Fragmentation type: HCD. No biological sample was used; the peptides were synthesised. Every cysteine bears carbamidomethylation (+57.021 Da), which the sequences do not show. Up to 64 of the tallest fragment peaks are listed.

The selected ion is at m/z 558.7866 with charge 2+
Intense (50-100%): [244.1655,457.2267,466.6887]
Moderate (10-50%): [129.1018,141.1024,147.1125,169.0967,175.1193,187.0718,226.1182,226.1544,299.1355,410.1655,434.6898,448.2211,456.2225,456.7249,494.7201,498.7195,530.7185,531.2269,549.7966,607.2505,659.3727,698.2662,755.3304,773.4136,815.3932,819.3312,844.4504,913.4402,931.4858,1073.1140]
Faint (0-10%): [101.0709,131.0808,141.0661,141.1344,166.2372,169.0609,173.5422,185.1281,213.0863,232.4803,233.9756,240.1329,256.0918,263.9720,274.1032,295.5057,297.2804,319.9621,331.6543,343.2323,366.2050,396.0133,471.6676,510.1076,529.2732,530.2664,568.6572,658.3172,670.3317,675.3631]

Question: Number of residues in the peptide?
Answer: Residue count: 11.

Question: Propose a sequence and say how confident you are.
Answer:
* ANSANTNTVPK, secure

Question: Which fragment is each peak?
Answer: y1-H2O 129.10 | y1 147.11 | b2-NH3 169.06 | y2-H2O 226.15 | y2 244.17 | b3-NH3 256.09 | y3 343.23 | y6 659.37 | y7 773.41 | y8 844.45 | y9 931.49

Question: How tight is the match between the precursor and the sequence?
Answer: Against the calculated m/z of 558.7858, the error is +1.4 ppm.

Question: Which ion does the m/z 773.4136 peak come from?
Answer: The ion y7 gives the peak at m/z 773.4136; it corresponds to the last 7 residues (NTNTVPK), charge 1+.

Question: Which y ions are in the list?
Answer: y1, y2, y3, y6, y7, y8 and y9.